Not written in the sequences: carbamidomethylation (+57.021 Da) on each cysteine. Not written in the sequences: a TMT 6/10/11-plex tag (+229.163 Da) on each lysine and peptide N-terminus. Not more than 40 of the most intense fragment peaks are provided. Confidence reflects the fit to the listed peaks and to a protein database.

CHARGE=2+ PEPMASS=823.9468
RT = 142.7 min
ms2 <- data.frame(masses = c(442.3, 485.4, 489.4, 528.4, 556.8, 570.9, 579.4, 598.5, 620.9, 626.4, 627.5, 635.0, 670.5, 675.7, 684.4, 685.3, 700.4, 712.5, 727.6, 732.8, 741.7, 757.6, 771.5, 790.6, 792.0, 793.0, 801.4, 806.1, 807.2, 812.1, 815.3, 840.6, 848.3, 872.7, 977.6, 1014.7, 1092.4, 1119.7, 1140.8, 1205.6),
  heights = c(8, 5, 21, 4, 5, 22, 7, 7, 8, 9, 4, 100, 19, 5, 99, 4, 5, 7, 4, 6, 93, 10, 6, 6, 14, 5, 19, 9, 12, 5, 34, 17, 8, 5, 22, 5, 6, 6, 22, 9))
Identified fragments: y5 = 670.5, b3 = 485.4, b4 = 598.5, b5 = 712.5, b6 = 840.6, b7 = 977.6, b8 = 1140.8, b8 2+ = 570.9, b9 2+ = 635.0, b10 2+ = 684.4, b11 2+ = 741.7, y4-H2O or b7 2+ = 489.4, precursor-H2O 2+ = 815.3
Putative peptide: AALLNQHYQVNF
Posterior probability: 99%
Competing matches: n/a
Molecular formula: C73[13C]4H116N19[15N]O20
Calculated mass: 1645.8779 Da
Precursor error: +0.7 ppm
Matched intensity: 71%
Protein match: Bifunctional glutamate/proline--tRNA ligase (EPRS1, P07814)
Residues: 217-228
Taxon: Homo sapiens
Observed mass: 1645.879 Da
Cleavage: one end was not made by the enzyme
Residues whose order the peaks leave open: A1-L3

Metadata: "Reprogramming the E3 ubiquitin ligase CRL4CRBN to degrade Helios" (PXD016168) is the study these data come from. The sample analysed here came from Homo sapiens. Proteolysis was carried out with trypsin. Fragmentation was carried out by CID, with Orbitrap Fusion Lumos as the instrument. Low-resolution MS/MS; allow 0.5 m/z on fragment masses.